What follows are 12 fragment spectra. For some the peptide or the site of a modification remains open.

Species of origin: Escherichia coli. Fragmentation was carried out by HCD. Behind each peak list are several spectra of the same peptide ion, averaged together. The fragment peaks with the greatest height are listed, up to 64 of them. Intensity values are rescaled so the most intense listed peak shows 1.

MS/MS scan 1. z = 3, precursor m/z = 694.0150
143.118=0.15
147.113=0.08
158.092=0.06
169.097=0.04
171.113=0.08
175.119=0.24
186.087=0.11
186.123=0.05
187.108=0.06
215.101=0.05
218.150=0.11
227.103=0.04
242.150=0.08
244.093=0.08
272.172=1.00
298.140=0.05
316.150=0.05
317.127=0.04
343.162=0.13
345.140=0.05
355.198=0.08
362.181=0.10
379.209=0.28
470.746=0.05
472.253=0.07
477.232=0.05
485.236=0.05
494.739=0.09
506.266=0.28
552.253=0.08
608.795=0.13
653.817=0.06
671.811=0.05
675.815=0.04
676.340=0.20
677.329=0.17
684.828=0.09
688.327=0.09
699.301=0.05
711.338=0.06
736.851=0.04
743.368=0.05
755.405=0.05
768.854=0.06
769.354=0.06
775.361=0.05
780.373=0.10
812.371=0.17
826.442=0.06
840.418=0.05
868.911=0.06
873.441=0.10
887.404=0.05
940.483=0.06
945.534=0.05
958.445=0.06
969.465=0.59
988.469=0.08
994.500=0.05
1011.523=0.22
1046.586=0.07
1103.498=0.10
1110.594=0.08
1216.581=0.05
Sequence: KLEQQQAN[+0.9840]AVPEEQVDPR
Probability: 0.90
Elemental formula: C87H142N26O33
Calculated monoisotopic mass: 2079.0233 Da
Bonds covered: 6 of 17
Organism: Escherichia coli
Residues whose order the peaks leave open: K1-Q6, N8-V10, P11-E12, E13-D16
Interpreted peaks:
m/z 175.119: y(1)
m/z 272.172: y(2)
m/z 743.368: y(6)
m/z 969.465: y(8)
m/z 485.236: y(8)^2
m/z 755.405: b(6)
m/z 826.442: b(7)
m/z 158.092: y(1)-17
m/z 994.500: b(9)-18
m/z 343.162: int QVD

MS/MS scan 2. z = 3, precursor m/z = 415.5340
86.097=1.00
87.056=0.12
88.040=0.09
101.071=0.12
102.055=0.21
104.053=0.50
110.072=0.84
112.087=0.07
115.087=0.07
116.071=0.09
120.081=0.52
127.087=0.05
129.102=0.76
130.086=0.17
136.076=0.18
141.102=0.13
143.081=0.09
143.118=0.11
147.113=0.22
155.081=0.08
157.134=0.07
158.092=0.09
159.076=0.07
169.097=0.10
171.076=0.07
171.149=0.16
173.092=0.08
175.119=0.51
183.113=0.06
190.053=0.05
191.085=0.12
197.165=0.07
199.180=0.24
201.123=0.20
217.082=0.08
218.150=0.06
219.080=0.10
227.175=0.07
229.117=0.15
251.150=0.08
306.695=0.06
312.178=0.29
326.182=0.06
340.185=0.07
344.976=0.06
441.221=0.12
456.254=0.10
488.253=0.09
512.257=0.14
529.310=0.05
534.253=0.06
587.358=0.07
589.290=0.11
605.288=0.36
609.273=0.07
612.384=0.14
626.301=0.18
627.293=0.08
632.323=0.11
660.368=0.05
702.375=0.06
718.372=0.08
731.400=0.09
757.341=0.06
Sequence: KLN[+0.9840]MMNAEHR
Probability: 0.99
Elemental formula: C50H85N17O16S2
Calculated monoisotopic mass: 1243.5802 Da
Bonds covered: 6 of 9
Organism: Escherichia coli
Residues whose order the peaks leave open: K1-M4
Interpreted peaks:
m/z 175.119: y(1)
m/z 312.178: y(2)
m/z 441.221: y(3)
m/z 512.257: y(4)
m/z 626.301: y(5)
m/z 757.341: y(6)
m/z 488.253: b(4)
m/z 158.092: y(1)-17
m/z 609.273: y(5)-17
m/z 340.185: b(3)-17
m/z 86.097: L/I immonium
m/z 87.056: N immonium
m/z 102.055: E immonium
m/z 104.053: M immonium
m/z 110.072: H immonium
m/z 112.087: R-17 immonium

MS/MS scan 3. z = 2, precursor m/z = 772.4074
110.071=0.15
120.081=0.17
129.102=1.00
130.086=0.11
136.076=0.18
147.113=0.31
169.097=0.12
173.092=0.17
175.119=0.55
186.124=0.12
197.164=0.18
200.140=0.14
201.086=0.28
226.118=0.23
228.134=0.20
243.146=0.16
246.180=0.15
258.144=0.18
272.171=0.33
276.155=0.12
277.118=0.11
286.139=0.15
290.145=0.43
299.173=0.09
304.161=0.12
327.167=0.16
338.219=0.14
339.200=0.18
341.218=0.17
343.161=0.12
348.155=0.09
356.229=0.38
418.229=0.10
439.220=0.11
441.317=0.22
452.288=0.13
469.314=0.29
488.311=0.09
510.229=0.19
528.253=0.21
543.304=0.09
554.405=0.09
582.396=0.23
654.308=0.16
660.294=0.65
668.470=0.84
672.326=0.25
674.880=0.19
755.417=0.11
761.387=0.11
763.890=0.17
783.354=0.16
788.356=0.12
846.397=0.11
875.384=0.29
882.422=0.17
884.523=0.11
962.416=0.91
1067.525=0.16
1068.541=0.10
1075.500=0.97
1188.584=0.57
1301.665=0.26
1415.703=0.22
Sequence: KNIILSSQPGTDDR
Probability: 0.99
Elemental formula: C64H110N20O24
Calculated monoisotopic mass: 1542.8002 Da
Bonds covered: 10 of 13
Organism: Escherichia coli
Residues whose order the peaks leave open: P9-D12
Interpreted peaks:
m/z 175.119: y(1)
m/z 290.145: y(2)
m/z 660.294: y(6)
m/z 788.356: y(7)
m/z 875.384: y(8)
m/z 962.416: y(9)
m/z 1075.500: y(10)
m/z 1188.584: y(11)
m/z 1301.665: y(12)
m/z 1415.703: y(13)
m/z 243.146: b(2)
m/z 356.229: b(3)
m/z 469.314: b(4)
m/z 582.396: b(5)
m/z 884.523: b(8)
m/z 226.118: b(2)-17
m/z 338.219: b(3)-18
m/z 339.200: b(3)-17
m/z 452.288: b(4)-17
m/z 441.317: a(4)
m/z 554.405: a(5)
m/z 763.890: p-17^2
m/z 200.140: int NI-28
m/z 228.134: int NI
m/z 341.218: int NII

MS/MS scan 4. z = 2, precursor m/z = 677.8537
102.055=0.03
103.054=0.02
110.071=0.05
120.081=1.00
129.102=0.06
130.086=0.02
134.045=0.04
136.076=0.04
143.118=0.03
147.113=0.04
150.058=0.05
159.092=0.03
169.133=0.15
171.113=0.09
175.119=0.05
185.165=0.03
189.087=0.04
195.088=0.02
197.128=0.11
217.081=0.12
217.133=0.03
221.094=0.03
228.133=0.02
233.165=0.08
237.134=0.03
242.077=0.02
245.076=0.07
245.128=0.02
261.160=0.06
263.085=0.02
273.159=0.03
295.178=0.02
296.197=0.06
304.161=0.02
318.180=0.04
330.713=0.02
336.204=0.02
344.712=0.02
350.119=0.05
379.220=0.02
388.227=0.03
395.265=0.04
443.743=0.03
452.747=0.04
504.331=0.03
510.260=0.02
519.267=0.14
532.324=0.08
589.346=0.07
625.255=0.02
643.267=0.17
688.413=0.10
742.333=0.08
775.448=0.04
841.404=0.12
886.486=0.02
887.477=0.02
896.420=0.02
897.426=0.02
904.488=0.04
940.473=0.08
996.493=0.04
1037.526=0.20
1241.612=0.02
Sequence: LGFPVVVHGVSED
Probability: 0.99
Elemental formula: C62H95N15O19
Calculated monoisotopic mass: 1353.6929 Da
Bonds covered: 10 of 12
Organism: Escherichia coli
Residues whose order the peaks leave open: H8-V10
Interpreted peaks:
m/z 134.045: y(1)
m/z 263.085: y(2)
m/z 350.119: y(3)
m/z 643.267: y(6)
m/z 742.333: y(7)
m/z 841.404: y(8)
m/z 940.473: y(9)
m/z 1037.526: y(10)
m/z 519.267: y(10)^2
m/z 1241.612: y(12)
m/z 171.113: b(2)
m/z 318.180: b(3)
m/z 245.076: y(2)-18
m/z 625.255: y(6)-18
m/z 510.260: y(10)-18^2
m/z 143.118: a(2)
m/z 169.133: int PV-28
m/z 189.087: int SE-28
m/z 195.088: int HG
m/z 197.128: int PV
m/z 217.081: int SE
m/z 217.133: int FP-28
m/z 237.134: int VH
m/z 245.128: int FP
m/z 296.197: int PVV
m/z 336.204: int VVH
m/z 395.265: int PVVV
m/z 532.324: int PVVVH
m/z 589.346: int PVVVHG
m/z 102.055: E immonium
m/z 110.071: H immonium
m/z 120.081: F immonium

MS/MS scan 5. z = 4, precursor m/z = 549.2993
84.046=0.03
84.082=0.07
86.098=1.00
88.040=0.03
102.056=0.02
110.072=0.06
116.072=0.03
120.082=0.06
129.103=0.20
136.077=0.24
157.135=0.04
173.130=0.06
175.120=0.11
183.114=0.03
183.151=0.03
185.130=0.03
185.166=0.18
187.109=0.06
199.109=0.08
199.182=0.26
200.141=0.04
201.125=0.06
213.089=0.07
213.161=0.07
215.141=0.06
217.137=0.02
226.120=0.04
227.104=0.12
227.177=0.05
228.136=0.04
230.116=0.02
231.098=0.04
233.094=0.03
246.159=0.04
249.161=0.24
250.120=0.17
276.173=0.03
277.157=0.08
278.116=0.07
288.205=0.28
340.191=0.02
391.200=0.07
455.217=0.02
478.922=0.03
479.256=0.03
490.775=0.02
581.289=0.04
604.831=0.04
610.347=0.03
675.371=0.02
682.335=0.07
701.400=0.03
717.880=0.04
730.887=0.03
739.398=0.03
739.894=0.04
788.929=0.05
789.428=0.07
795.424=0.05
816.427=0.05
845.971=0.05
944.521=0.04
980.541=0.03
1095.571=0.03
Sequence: LIN[+0.9840]YLVEEFKKDQGIDLR
Probability: 0.99
Elemental formula: C100H160N24O31
Calculated monoisotopic mass: 2193.1681 Da
Bonds covered: 9 of 17
Organism: Escherichia coli
Residues whose order the peaks leave open: N3-L5, F9-K10, Q13-D16
Interpreted peaks:
m/z 175.120: y(1)
m/z 288.205: y(2)
m/z 701.400: y(6)
m/z 816.427: y(7)
m/z 944.521: y(8)
m/z 610.347: y(10)^2
m/z 739.398: y(12)^2
m/z 788.929: y(13)^2
m/z 227.177: b(2)
m/z 199.182: a(2)
m/z 185.166: int LV-28
m/z 213.161: int LV
m/z 249.161: int YL-28
m/z 276.173: int FK
m/z 277.157: int YL
m/z 84.046: E-18 immonium
m/z 84.082: K-17 immonium
m/z 86.098: L/I immonium
m/z 88.040: D immonium
m/z 102.056: E immonium
m/z 120.082: F immonium
m/z 136.077: Y immonium
m/z 739.894: y(12)^2 isotope
m/z 789.428: y(13)^2 isotope

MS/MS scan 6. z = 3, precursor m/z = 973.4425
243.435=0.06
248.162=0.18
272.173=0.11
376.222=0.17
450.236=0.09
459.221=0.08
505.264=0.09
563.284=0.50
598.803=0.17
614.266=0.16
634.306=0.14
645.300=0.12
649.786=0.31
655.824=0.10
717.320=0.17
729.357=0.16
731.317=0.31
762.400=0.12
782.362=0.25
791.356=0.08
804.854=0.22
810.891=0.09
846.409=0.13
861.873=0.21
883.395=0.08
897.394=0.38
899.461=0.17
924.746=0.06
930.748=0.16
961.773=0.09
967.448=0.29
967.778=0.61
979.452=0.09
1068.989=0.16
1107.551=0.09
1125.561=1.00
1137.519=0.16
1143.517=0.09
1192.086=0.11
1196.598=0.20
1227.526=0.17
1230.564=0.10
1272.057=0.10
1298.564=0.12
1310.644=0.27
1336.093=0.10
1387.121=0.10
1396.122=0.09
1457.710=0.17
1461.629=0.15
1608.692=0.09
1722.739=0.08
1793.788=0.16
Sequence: KGSGEWHGSWDAYFNAPEHKEEGATK
Probability: 0.99
Elemental formula: C130H180N36O42
Calculated monoisotopic mass: 2917.3056 Da
Bonds covered: 16 of 25
Organism: Escherichia coli
Residues whose order the peaks leave open: G2-E5, G8-D11, P17-E18, G23-A24, T25-K26
Interpreted peaks:
m/z 248.162: y(2)
m/z 376.222: y(4)
m/z 505.264: y(5)
m/z 634.306: y(6)
m/z 762.400: y(7)
m/z 899.461: y(8)
m/z 450.236: y(8)^2
m/z 1125.561: y(10)
m/z 563.284: y(10)^2
m/z 1196.598: y(11)
m/z 598.803: y(11)^2
m/z 1310.644: y(12)
m/z 655.824: y(12)^2
m/z 1457.710: y(13)
m/z 729.357: y(13)^2
m/z 810.891: y(14)^2
m/z 846.409: y(15)^2
m/z 1068.989: y(19)^2
m/z 1137.519: y(20)^2
m/z 1230.564: y(21)^2
m/z 930.748: y(25)^3
m/z 459.221: b(5)
m/z 645.300: b(6)
m/z 782.362: b(7)
m/z 1227.526: b(11)
m/z 614.266: b(11)^2
m/z 1298.564: b(12)
m/z 649.786: b(12)^2
m/z 1461.629: b(13)
m/z 731.317: b(13)^2
m/z 1608.692: b(14)
m/z 804.854: b(14)^2
m/z 1722.739: b(15)
m/z 861.873: b(15)^2
m/z 1793.788: b(16)
m/z 897.394: b(16)^2
m/z 1272.057: b(22)^2
m/z 1336.093: b(24)^2
m/z 1107.551: y(10)-18
m/z 967.448: p-18^3
m/z 967.778: p-17^3

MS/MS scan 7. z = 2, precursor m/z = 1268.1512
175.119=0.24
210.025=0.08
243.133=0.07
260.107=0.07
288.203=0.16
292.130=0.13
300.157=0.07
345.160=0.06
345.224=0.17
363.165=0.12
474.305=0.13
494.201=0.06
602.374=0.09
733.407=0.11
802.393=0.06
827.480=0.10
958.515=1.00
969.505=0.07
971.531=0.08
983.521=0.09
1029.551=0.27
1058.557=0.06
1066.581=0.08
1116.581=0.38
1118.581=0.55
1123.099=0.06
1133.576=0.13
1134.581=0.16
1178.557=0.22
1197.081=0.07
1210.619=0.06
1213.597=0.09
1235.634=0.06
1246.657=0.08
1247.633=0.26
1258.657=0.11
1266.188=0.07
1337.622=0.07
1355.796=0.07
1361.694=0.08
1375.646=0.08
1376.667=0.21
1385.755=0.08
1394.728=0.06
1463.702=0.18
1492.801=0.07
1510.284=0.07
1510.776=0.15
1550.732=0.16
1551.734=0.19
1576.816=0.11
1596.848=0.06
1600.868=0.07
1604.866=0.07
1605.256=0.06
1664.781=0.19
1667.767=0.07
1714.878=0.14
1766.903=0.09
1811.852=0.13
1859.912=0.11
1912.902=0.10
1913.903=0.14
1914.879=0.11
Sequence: LADIGRVEESLGYNAIAAGFQGQR
Probability: 0.60
Interpreted peaks:
m/z 175.119: y(1)
m/z 1118.581: y(21)^2
m/z 300.157: b(3)
m/z 983.521: b(9)

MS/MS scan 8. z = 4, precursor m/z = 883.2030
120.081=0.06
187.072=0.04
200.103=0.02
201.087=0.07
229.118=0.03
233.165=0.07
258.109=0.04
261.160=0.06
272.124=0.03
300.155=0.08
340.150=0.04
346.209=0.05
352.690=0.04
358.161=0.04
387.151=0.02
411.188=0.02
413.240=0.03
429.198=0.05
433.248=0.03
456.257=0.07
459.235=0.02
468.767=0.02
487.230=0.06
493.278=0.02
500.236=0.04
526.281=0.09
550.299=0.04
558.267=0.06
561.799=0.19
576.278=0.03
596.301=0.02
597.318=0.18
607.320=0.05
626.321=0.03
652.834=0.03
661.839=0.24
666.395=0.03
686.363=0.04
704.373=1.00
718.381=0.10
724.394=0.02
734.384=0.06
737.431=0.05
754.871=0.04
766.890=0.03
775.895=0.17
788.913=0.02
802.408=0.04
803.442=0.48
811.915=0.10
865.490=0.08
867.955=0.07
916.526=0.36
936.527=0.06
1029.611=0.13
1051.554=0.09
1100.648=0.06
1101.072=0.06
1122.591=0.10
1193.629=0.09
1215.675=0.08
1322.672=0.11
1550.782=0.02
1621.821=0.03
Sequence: LFFPQPDTHFVPPTVTEEGIVWPEGPRPPSR
Probability: 0.60
Interpreted peaks:
m/z 456.257: y(4)
m/z 724.394: y(13)^2
m/z 788.913: y(14)^2
m/z 526.281: y(14)^3
m/z 1101.072: y(20)^2
m/z 734.384: y(20)^3
m/z 261.160: b(2)
m/z 233.165: a(2)
m/z 120.081: F immonium

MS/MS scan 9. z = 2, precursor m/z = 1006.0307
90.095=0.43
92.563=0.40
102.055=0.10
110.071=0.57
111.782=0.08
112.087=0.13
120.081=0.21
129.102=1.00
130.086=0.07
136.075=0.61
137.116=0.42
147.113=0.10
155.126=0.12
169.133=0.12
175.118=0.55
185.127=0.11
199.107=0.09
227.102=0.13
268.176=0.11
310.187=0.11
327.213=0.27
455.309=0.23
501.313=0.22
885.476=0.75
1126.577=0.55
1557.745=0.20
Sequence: LGRKPLWCGDTGPEVVQR
Probability: 0.90
Elemental formula: C88H143N27O25S
Calculated monoisotopic mass: 2010.0469 Da
Bonds covered: 5 of 17
Organism: Escherichia coli
Residues whose order the peaks leave open: L1-R3, P5-D10, T11-E14, V15-Q17
Interpreted peaks:
m/z 175.118: y(1)
m/z 501.313: y(4)
m/z 885.476: y(8)
m/z 327.213: b(3)
m/z 455.309: b(4)
m/z 1126.577: b(10)
m/z 310.187: b(3)-17
m/z 102.055: E immonium
m/z 112.087: R-17 immonium

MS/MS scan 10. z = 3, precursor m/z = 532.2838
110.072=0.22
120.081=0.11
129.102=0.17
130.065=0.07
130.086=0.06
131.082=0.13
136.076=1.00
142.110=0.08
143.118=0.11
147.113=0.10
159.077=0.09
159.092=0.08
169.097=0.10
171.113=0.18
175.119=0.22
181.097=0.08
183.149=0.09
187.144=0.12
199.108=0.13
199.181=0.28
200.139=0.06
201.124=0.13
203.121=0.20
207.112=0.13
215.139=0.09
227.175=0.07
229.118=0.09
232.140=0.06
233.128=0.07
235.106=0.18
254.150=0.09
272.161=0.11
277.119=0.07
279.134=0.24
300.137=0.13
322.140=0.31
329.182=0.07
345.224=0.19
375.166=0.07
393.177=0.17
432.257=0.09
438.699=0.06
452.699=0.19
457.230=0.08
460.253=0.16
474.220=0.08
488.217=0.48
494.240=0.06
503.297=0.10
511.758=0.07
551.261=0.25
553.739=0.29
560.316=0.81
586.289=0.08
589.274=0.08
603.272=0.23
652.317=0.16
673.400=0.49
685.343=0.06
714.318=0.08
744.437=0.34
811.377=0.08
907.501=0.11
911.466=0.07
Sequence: LIPTMQGGTHVN[+0.9840]GLR
Probability: 0.90
Elemental formula: C68H115N21O21S
Calculated monoisotopic mass: 1593.8297 Da
Bonds covered: 5 of 14
Organism: Escherichia coli
Residues whose order the peaks leave open: P3-Q6, G7-V11, G13-L14
Interpreted peaks:
m/z 175.119: y(1)
m/z 345.224: y(3)
m/z 460.253: y(4)
m/z 911.466: y(9)
m/z 227.175: b(2)
m/z 511.758: y(10)-17^2
m/z 199.181: a(2)
m/z 110.072: H immonium

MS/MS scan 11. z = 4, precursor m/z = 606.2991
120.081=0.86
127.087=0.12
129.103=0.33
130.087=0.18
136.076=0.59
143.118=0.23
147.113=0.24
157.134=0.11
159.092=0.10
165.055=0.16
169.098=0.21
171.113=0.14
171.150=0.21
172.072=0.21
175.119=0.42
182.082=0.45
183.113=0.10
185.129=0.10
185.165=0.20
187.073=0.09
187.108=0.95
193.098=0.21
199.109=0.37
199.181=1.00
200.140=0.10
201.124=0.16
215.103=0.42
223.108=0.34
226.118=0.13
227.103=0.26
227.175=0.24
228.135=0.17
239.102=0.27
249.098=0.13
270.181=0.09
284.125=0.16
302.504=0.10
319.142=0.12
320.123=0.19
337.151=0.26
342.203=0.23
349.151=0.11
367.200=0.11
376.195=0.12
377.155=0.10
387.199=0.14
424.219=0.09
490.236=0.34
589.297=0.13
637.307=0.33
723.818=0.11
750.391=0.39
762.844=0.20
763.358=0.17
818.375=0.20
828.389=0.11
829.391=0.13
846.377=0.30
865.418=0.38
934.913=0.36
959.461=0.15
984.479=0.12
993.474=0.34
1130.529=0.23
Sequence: LLDVLSEQHEQHQDLFNSNR
Probability: 0.99
Elemental formula: C103H160N32O36
Calculated monoisotopic mass: 2421.1673 Da
Bonds covered: 12 of 19
Organism: Escherichia coli
Residues whose order the peaks leave open: V4-L5, S6-Q8, H9-Q11, S18-N19
Interpreted peaks:
m/z 175.119: y(1)
m/z 376.195: y(3)
m/z 490.236: y(4)
m/z 637.307: y(5)
m/z 750.391: y(6)
m/z 865.418: y(7)
m/z 993.474: y(8)
m/z 1130.529: y(9)
m/z 762.844: y(12)^2
m/z 934.913: y(15)^2
m/z 227.175: b(2)
m/z 342.203: b(3)
m/z 818.375: y(13)-17^2
m/z 828.389: b(14)-17^2
m/z 199.181: a(2)
m/z 349.151: int FNS
m/z 120.081: F immonium
m/z 763.358: y(12)^2 isotope

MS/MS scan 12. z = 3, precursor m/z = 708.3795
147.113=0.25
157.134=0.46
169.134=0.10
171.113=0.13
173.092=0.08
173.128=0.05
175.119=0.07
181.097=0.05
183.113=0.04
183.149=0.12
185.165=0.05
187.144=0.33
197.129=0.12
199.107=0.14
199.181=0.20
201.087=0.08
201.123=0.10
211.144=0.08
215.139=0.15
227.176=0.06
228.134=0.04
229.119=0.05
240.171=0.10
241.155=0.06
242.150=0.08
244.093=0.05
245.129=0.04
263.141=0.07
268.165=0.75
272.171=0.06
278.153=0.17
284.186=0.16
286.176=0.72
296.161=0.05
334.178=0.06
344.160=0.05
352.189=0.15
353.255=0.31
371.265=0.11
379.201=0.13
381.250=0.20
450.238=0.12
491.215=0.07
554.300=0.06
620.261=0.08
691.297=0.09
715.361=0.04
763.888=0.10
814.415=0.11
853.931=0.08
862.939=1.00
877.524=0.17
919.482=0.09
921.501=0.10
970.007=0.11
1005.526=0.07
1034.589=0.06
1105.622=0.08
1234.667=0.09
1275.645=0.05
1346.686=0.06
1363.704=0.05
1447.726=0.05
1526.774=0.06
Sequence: LATLPTYEEAIARLMATMK
Probability: 0.99
Elemental formula: C94H159N23O28S2
Calculated monoisotopic mass: 2122.1166 Da
Bonds covered: 15 of 18
Organism: Escherichia coli
Residues whose order the peaks leave open: A12-M15
Interpreted peaks:
m/z 147.113: y(1)
m/z 278.153: y(2)
m/z 379.201: y(3)
m/z 450.238: y(4)
m/z 921.501: y(8)
m/z 1034.589: y(9)
m/z 1105.622: y(10)
m/z 1234.667: y(11)
m/z 1363.704: y(12)
m/z 1526.774: y(13)
m/z 763.888: y(13)^2
m/z 814.415: y(14)^2
m/z 862.939: y(15)^2
m/z 919.482: y(16)^2
m/z 970.007: y(17)^2
m/z 1005.526: y(18)^2
m/z 286.176: b(3)
m/z 181.097: y(3)-18^2
m/z 1346.686: y(12)-17
m/z 853.931: y(15)-18^2
m/z 268.165: b(3)-18
m/z 381.250: b(4)-18
m/z 157.134: a(2)
m/z 171.113: int PT-28
m/z 173.092: int AT
m/z 183.149: int LP-28
m/z 187.144: int TL-28
m/z 197.129: int TL-18
m/z 199.107: int PT
m/z 201.087: int EA
m/z 211.144: int LP
m/z 215.139: int TL
m/z 245.129: int LM
m/z 491.215: int PTYE
m/z 620.261: int PTYEE
m/z 691.297: int PTYEEA